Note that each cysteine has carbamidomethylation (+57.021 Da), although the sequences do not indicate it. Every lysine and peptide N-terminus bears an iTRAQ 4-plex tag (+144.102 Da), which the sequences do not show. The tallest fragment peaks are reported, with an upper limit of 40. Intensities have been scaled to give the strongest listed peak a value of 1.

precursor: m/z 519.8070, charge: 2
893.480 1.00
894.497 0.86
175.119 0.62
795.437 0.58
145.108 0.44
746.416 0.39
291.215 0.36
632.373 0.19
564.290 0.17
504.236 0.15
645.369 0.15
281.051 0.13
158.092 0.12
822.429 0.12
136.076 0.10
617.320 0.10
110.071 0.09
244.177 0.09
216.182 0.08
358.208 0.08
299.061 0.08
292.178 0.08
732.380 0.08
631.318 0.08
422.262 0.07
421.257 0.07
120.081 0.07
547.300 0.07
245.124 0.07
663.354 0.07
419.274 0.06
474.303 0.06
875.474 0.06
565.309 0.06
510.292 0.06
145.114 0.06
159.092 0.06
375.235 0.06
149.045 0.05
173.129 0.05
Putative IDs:
1. VYGTVLSR - 0.99
Mods: only the fixed ones
Formula: C44[13C]3H79N12[15N]O13
Calculated mass: 1037.5991 Da
Precursor mass error: +0.3 ppm
Bonds covered: 5 of 7
Protein match: Alpha-aminoadipic semialdehyde synthase, mitochondrial (Aass, Q99K67)
Species: Mus musculus
Peak assignments: 136.076 = imm. Y | 145.108 = intact tag | 158.092 = y1-NH3 | 175.119 = y1 | 216.182 = a1 | 244.177 = b1 | 245.124 = y2-NH3 | 358.208 = y3-NH3 | 375.235 = y3 | 474.303 = y4 | 547.300 = b4-H2O | 565.309 = b4 | 632.373 = y6 | 795.437 = y7

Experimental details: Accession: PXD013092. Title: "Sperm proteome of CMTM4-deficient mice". Organism: Mus musculus. Sample conditions: material: sperm; itraq mix: Cmtm4 knockout and wild type. The peptides result from digestion with trypsin. The mass spectrometer was Q Exactive.